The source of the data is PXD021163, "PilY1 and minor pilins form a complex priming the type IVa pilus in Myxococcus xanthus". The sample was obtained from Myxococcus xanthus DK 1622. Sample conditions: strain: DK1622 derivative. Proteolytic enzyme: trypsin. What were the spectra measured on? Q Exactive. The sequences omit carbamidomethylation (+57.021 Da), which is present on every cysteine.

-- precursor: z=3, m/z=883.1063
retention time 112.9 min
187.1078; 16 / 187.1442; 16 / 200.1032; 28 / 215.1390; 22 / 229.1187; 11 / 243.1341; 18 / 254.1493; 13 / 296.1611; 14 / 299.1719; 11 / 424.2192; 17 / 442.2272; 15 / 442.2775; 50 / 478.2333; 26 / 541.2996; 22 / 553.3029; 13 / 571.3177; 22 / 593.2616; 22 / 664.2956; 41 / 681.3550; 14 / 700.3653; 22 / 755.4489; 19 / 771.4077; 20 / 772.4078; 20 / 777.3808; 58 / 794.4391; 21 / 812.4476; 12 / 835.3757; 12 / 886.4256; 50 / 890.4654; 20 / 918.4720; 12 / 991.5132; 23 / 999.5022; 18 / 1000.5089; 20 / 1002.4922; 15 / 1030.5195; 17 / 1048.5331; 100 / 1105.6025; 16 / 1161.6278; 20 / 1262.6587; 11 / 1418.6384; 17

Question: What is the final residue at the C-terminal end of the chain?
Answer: Lysine, i.e. K.

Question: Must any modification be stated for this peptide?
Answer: No, nothing to report.

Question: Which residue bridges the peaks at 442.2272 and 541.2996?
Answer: Observed difference: 99.0724. Matching residue: valine (V). Residue mass: 99.0684.

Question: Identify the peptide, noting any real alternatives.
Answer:
1. EIAQVGTISANGDETIGTIIADAMEK (99%)

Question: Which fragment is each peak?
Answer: 200.10 [internal AQ], 215.14 [a2], 243.13 [b2], 296.16 [b3-H2O], 299.17 [internal AQV], 424.22 [b4-H2O], 442.23 [b4], 478.23 [y4], 541.30 [b5], 593.26 [y5], 664.30 [y6], 681.36 [b7-H2O], 777.38 [y7], 794.44 [b8-H2O], 812.45 [b8], 890.47 [y8], 991.51 [y9], 1030.52 [y10-H2O], 1048.53 [y10], 1161.63 [y11], 1262.66 [y12]
Likely also present: SVIGDEPFGVLLGDDMIDAEEPGIR [z=3] - 187.11 [b2], 442.28 [y4], 571.32 [y5], 700.37 [y6], 886.43 [y8]